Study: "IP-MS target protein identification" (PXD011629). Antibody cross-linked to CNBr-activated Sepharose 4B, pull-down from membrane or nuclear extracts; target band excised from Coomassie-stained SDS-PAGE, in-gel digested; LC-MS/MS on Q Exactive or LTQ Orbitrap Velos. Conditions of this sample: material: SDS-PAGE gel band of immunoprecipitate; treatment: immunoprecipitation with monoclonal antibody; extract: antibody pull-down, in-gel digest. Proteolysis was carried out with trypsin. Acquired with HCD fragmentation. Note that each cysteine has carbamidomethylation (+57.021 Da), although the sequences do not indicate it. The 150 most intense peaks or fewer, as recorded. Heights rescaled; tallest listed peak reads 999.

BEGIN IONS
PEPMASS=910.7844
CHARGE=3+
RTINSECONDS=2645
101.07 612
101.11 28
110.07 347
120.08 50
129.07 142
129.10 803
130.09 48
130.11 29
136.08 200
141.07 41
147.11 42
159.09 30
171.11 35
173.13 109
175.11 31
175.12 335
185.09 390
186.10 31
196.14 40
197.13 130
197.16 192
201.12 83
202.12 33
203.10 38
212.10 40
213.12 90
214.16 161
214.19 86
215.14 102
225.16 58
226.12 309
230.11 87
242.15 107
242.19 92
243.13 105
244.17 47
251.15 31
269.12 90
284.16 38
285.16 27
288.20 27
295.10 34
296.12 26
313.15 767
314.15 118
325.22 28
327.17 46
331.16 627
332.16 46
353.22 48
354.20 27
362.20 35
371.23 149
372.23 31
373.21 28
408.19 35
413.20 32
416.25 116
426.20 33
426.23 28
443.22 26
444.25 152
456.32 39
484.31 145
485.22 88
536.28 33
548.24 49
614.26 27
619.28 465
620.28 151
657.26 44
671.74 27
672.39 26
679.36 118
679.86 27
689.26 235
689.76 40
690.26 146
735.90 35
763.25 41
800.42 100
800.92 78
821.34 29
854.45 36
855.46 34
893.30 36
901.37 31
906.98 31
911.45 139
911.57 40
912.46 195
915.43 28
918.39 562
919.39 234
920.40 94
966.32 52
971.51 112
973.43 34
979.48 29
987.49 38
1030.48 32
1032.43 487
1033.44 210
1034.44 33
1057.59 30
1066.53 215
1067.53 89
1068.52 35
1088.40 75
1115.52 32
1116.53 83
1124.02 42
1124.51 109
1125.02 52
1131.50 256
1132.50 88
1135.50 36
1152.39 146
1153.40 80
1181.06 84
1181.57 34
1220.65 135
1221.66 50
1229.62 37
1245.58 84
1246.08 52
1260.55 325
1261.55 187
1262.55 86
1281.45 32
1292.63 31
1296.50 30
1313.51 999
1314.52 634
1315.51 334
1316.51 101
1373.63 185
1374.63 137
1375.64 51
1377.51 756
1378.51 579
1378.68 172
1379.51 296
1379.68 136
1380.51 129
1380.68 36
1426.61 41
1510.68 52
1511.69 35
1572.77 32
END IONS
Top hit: KIEISTIASNYHLEVNPSDAGNSDR (almost certain)
Monoisotopic mass: 2729.3257 Da; Intensity explained: 32%; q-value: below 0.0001; Organism: Homo sapiens; Order not shown by the fragments: K1-I2, S5-T6, A8-N10, S18-D19, G21-D24
Peaks accounted for: 101.11 [a1], 110.07 [Imm-H], 136.08 [Imm-Y], 175.12 [y1], 214.19 [a2], 225.16 [b2-NH3], 242.19 [b2], 353.22 [b3-H2O], 354.20 [b3-NH3], 371.23 [b3], 372.23 [b3 isotope], 373.21 [int(STIA)], 456.32 [a4], 484.31 [b4], 548.24 [y5], 619.28 [y6], 620.28 [y6 isotope], 672.39 [b6], 679.36 [b12++], 679.86 [b12++ isotope], 735.90 [b13++], 800.42 [b14++], 800.92 [b14++ isotope], 821.34 [y8], 901.37 [y9-NH3], 906.98 [b16++], 918.39 [y9], 919.39 [y9 isotope], 920.40 [y9 2nd isotope], 973.43 [y18++], 1032.43 [y10], 1033.44 [y10 isotope], 1034.44 [y10 2nd isotope], 1057.59 [b10], 1124.02 [y21++], 1124.51 [y21++ isotope], 1125.02 [y21++ 2nd isotope], 1131.50 [y11], 1132.50 [y11 isotope], 1220.65 [b11], 1221.66 [b11 isotope], 1260.55 [y12], 1261.55 [y12 isotope], 1262.55 [y12 2nd isotope], 1373.63 [y13], 1374.63 [y13 isotope], 1375.64 [y13 2nd isotope], 1510.68 [y14], 1511.69 [y14 isotope]